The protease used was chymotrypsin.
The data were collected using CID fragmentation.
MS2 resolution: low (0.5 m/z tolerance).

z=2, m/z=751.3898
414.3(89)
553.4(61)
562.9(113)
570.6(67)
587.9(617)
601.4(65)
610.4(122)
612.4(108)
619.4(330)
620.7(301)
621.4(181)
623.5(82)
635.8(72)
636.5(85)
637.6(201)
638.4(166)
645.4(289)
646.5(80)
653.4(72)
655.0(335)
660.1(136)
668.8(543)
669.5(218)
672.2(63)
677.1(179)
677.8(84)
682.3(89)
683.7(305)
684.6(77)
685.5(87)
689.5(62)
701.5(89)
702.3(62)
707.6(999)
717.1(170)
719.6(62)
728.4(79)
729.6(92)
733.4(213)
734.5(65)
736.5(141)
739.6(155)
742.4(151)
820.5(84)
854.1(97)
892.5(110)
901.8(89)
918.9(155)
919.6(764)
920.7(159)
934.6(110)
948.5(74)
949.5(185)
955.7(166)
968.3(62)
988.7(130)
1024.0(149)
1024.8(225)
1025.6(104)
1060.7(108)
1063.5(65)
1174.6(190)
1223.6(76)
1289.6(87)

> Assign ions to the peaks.
682.3: y5
892.5: y7
949.5: y8
1174.6: y10
587.9: y10 2+
1289.6: y11
645.4: y11 2+
553.4: b5
610.4: b6
707.6: b7
820.5: b8
948.5: b9
1063.5: b10
1223.6: b11
668.8: b12 2+
689.5: b7-H2O
742.4: parent-H2O 2+

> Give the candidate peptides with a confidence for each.
* LVDPQGPLKDC(cam)IF, 99%

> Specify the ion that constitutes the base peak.
The ion b7 gives the peak at m/z 707.6; it corresponds to the first 7 residues (LVDPQGP), charge 1+.

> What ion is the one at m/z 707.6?
m/z 707.6 is b7: the first 7 residues (LVDPQGP), charge 1+.